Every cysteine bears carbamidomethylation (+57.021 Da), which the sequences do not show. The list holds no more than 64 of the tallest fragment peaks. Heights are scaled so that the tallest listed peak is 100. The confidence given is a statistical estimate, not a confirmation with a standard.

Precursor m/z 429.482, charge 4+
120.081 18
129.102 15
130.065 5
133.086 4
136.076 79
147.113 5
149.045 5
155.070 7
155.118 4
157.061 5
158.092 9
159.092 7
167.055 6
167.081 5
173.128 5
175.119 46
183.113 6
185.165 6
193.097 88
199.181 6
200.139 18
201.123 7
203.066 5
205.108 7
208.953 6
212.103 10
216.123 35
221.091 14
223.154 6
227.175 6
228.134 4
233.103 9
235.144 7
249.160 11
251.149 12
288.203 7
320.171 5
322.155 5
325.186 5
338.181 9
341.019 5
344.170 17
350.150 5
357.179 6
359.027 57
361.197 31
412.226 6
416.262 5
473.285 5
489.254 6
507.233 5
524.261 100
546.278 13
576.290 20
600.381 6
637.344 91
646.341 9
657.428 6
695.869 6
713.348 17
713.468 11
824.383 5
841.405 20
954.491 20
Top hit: PNLVSLHLQHCQIR [0.99]
Chemical formula: C74H123N25O20S
Theoretical neutral mass: 1713.9097 Da
Explained intensity: 22%
Cleavages seen: 11 of 13
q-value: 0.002
Source protein: Chondroadherin (CHAD, O15335)
Location: 75-88
Precursor neutral mass: 1713.899 Da
Cleavage: one end was not made by the enzyme
Order not fixed by the main ion series: P1-N2, S5-L6
Annotation: 158.092 -> y1-17, 175.119 -> y1, 212.103 -> b2, 288.203 -> y2, 320.171 -> SLH-18 internal, 325.186 -> b3, 338.181 -> SLH internal, 357.179 -> y5^2, 416.262 -> y3, 546.278 -> y8^2, 576.290 -> y4, 646.341 -> y10^2, 695.869 -> y11^2, 713.348 -> y5, 824.383 -> y6-17, 841.405 -> y6, 954.491 -> y7

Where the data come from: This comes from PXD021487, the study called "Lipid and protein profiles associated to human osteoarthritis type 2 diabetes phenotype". Sample species: Homo sapiens. Human articular cartilage from osteoarthritis patients with or without type 2 diabetes was profiled to find protein (and lipid) differences linked to the metabolic osteoarthritis/diabetes phenotype. The proteomic part uses label-free shotgun LC-MS/MS of cartilage digests. Experimental condition: material: cartilage tissue; clinical group: osteoarthritis; extract: tryptic peptide digest. Proteins were cut into peptides with trypsin. Which instrument and fragmentation? Q Exactive and HCD.